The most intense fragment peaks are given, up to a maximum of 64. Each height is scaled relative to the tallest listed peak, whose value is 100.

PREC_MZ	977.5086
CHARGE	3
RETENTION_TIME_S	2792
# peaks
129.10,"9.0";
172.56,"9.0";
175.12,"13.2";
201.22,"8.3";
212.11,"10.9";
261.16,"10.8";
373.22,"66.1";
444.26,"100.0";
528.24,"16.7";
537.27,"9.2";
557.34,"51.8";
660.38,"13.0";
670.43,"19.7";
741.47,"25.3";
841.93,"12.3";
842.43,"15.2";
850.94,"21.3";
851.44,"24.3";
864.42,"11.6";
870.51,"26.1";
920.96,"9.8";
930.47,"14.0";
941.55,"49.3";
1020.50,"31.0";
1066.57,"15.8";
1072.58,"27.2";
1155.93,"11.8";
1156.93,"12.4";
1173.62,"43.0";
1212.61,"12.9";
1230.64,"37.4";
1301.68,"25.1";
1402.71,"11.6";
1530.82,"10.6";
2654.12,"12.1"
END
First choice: LFAASGLTGSDPLPNSTQTMAEALLAPTR - firm
Mass error: +6.3 ppm | Intensity explained: 82% | Cleavages seen: 15 of 28 | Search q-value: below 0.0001 | Stretches of unproven order: L1-F2, A3-L7, T8-D11, P12-L13, P14-T17, P27-T28
Peak identities: 444.26: y4, 373.22: y3, 557.34: y5, 941.55: y9, 1173.62: y11, 1230.64: b13, 1020.50: b11, 1072.58: y10, 870.51: y8, 741.47: y7, 1301.68: y12, 851.44: y16++ iso1, 850.94: y16++, 670.43: y6, 528.24: int(PNSTQ), 842.43: y16-NH3++, 175.12: y1, 660.38: b7, 1212.61: b13-H2O, 841.93: y16-H2O++, 212.11: int(PN), 261.16: b2

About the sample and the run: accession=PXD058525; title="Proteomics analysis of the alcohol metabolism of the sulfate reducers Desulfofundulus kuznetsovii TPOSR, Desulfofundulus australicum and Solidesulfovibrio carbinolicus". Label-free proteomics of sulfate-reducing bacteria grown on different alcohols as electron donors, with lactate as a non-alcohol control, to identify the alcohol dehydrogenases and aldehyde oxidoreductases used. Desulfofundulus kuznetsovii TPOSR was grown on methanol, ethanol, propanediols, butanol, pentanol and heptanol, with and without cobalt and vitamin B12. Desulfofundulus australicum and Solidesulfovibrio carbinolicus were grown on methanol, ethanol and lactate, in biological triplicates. Sample conditions: material: cells; genotype: wild type; treatment: electron donor: methanol; dose: 20 mM; medium: sulfate basal medium with cobalt and vitamin B12; time: mid-exponential phase. Digestion of the proteins employed trypsin. Precursors were fragmented using HCD; instrument: Orbitrap Exploris 480.